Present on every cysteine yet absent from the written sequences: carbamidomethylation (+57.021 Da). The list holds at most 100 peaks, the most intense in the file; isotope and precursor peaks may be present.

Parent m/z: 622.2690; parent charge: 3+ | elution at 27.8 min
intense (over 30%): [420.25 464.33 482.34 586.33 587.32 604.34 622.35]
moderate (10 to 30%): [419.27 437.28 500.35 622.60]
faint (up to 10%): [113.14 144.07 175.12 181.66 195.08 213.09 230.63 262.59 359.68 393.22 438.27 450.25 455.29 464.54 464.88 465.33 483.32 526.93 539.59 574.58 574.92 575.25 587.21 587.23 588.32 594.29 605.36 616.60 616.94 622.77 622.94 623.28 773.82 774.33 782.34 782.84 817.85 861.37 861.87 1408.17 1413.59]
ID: (ac)-TSAGDDAERSDEEERR
Assignment confidence: high
Modified residues: acetylation on the N-terminus
Molecular formula: C70H113N25O35
Calculated monoisotopic mass: 1863.7831 Da
Precursor mass error: +1.1 ppm
Matched intensity: 7%
Bonds covered: 6 of 15
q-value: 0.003
Precursor neutral mass: 1863.785 Da
Order not fixed by the main ion series: G4-D11, E14-R15
Fragment annotation: 574.58 -> y15+++; 782.34 -> y13++; 782.84 -> y13++ iso1; 861.37 -> y15++; 574.92 -> y15+++ iso1; 359.68 -> y5++; 817.85 -> y14++; 175.12 -> y1; 774.33 -> y13-NH3++ iso1; 575.25 -> y15+++ iso2; 616.60 -> p-NH3+++; 616.94 -> p-NH3+++ iso1; 213.09 -> b2-H2O; 773.82 -> y13-NH3++; 861.87 -> y15++ iso1; 230.63 -> y3++; 144.07 -> b1

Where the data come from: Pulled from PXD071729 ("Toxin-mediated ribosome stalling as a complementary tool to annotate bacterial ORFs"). Species of origin: Mycobacterium tuberculosis H37Rv. Digest: trypsin. Spectra from Orbitrap Eclipse.